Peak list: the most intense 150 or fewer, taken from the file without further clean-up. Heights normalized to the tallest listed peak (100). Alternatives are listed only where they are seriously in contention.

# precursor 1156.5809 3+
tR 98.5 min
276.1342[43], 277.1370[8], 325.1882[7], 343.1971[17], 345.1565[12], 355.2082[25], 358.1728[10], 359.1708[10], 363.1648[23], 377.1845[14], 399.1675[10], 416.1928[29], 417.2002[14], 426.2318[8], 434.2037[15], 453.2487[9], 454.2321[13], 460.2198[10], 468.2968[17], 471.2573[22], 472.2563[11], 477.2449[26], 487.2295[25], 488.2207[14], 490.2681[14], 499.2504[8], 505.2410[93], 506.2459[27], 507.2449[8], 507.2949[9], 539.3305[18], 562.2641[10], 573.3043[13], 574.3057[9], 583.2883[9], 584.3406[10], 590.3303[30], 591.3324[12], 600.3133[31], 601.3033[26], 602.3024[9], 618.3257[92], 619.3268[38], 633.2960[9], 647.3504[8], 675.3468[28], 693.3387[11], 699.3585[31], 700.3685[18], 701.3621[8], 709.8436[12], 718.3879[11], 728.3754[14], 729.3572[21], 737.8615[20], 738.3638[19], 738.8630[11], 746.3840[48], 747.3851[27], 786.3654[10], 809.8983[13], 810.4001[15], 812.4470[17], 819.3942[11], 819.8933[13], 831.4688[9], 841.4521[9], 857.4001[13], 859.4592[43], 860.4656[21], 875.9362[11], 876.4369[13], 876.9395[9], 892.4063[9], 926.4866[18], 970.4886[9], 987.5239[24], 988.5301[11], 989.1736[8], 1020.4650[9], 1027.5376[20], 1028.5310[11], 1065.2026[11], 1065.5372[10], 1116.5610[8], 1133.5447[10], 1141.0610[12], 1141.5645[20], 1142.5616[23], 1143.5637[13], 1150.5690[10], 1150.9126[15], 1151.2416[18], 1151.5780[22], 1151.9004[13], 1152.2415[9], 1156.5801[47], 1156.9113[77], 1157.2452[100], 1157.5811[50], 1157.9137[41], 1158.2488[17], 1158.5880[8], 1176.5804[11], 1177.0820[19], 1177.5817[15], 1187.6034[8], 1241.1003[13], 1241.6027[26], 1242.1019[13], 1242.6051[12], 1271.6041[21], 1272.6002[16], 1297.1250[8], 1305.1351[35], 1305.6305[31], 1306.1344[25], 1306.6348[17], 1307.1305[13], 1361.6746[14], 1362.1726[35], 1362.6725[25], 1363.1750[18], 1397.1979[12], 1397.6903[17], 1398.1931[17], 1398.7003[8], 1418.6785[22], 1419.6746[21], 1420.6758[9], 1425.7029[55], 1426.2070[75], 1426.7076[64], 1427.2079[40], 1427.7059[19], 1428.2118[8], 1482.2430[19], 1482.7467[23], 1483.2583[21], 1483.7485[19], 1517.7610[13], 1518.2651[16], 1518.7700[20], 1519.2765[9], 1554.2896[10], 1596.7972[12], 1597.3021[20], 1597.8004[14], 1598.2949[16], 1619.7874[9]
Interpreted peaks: 1157.2452 p+++ 2nd isotope; 505.2410 b5; 618.3257 b6; 1156.9113 p+++ isotope; 1426.2070 y26++ isotope; 1426.7076 y26++ 2nd isotope; 1425.7029 y26++; 1157.5811 p+++ 3rd isotope; 746.3840 b8; 1156.5801 p+++; 859.4592 b9; 276.1342 b2; 1427.2079 y26++ 3rd isotope; 619.3268 b6 isotope; 1362.1726 y24++ isotope; 1305.1351 y23++; 1305.6305 y23++ isotope; 600.3133 b6-H2O; 699.3585 y6; 590.3303 a6; 416.1928 b4-H2O; 675.3468 b7; 747.3851 b8 isotope; 506.2459 b5 isotope; 477.2449 a5; 601.3033 b6-NH3; 1241.6027 y22++ isotope; 487.2295 b5-H2O; 355.2082 y3; 1306.1344 y23++ 2nd isotope; 1362.6725 y24++ 2nd isotope; 987.5239 b10; 1482.7467 y27++ isotope; 1142.5616 y10; 363.1648 b3; 1151.5780 p-H2O+++ 3rd isotope; 1418.6785 y12; 1271.6041 y11; 860.4656 b9 isotope; 1483.2583 y27++ 2nd isotope; 729.3572 b8-NH3; 1419.6746 y12 isotope; 1141.5645 y20++ isotope; 1597.3021 y30++ isotope; 1027.5376 y9; 1518.7700 y28++ 2nd isotope; 1482.2430 y27++; 1177.0820 y21++ isotope; 1483.7485 y27++ 3rd isotope; 1363.1750 y24++ 3rd isotope; 1151.2416 p-H2O+++ 2nd isotope; 539.3305 y5; 926.4866 y8; 343.1971 SAAI internal; 1397.6903 y25++ isotope; 468.2968 y4; 1306.6348 y23++ 3rd isotope; 1398.1931 y25++ 2nd isotope; 812.4470 y7; 1518.2651 y28++ isotope; 1598.2949 y30++ 3rd isotope; 1272.6002 y11 isotope; 1177.5817 y21++ 2nd isotope; 1150.9126 p-H2O+++ isotope; 434.2037 b4; 810.4001 y14++ isotope; 728.3754 b8-H2O; 1361.6746 y24++; 1597.8004 y30++ 2nd isotope; 417.2002 b4-H2O isotope; 1242.1019 y22++ 2nd isotope; 809.8983 y14++; 1517.7610 y28++; 1241.1003 y22++; 1143.5637 y10 isotope; 1242.6051 y22++ 3rd isotope; 1141.0610 y20++; 345.1565 b3-H2O; 1397.1979 y25++; 591.3324 a6 isotope; 709.8436 y12++; 1596.7972 y30++; 718.3879 a8; 988.5301 b10 isotope; 1176.5804 y21++; 358.1728 QSAA internal; 1150.5690 p-H2O+++; 1519.2765 y28++ 3rd isotope; 1420.6758 y12 2nd isotope; 602.3024 b6-NH3 isotope; 841.4521 b9-H2O; 831.4688 a9; 277.1370 b2 isotope; 1116.5610 b11; 1187.6034 b12; 507.2449 b5 2nd isotope; 647.3504 a7; 1398.7003 y25++ 3rd isotope
Best candidate: FQSAAIGALQEASEAYLVSLFEDTNLC(cam)AIHAK (confidence 0.99)
Elemental formula: C154H239N39O50S
Theoretical neutral mass: 3466.7079 Da
Precursor mass error: +3.7 ppm
Backbone bonds with an ion: 22 of 31
Measured neutral mass: 3466.721 Da
Residues whose order the peaks leave open: F1-Q2, S13-V18, S19-L20, H30-K32

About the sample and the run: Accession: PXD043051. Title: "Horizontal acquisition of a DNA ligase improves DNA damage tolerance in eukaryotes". The material is from Adineta vaga. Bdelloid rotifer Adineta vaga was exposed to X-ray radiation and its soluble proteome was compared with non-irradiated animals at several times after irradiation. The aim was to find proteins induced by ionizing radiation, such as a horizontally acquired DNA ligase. Sample details: material: whole animal soluble protein extract. The protease here was trypsin. Mass spectrometer used: timsTOF Pro.